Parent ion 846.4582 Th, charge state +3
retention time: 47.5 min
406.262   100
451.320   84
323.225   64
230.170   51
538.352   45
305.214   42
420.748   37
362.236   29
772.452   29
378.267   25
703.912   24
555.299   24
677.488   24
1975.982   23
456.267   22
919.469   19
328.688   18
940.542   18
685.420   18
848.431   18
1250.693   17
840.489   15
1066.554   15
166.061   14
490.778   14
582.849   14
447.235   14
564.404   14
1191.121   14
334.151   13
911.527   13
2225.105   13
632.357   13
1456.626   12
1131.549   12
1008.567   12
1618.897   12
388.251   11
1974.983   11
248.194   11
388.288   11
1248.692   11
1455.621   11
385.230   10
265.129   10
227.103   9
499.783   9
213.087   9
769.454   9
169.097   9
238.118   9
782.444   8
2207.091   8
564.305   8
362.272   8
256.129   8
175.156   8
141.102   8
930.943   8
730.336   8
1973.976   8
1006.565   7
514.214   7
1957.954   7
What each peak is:
  406.26 b1
  451.32 y1
  305.21 intact tag
  378.27 a1
  703.91 y9²⁺
  677.49 y3
  1975.98 b15 M+2
  919.47 b6
  848.43 b5
  1066.55 y16²⁺
  582.85 y7²⁺
  564.40 y2
  632.36 b3
  1131.55 b8
  1618.90 y11
  388.25 y4-NH3²⁺
  1974.98 b15 M+1
  930.94 b14²⁺
  1973.98 b15
  514.21 PESEA internal
Suggested sequence: (+304.21)-TPESEAPDIESREDLIK(+304.21)
Est. probability: 0.99
Modifications: a TMTpro tag on the N-terminus and a TMTpro tag on K17 | Precursor error: +0.4 ppm | Matched intensity: 41% | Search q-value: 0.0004 | Precursor neutral mass: 2536.353 Da | Residues whose order the peaks leave open: P2-E3, S4-E5, P7-D8, I9-E10, S11-D14

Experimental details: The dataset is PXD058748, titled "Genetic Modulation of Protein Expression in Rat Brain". The sample material stems from Rattus norvegicus. Sample conditions: material: whole brain. Digestion of the proteins employed trypsin. Precursors were fragmented using HCD; instrument: Orbitrap Fusion.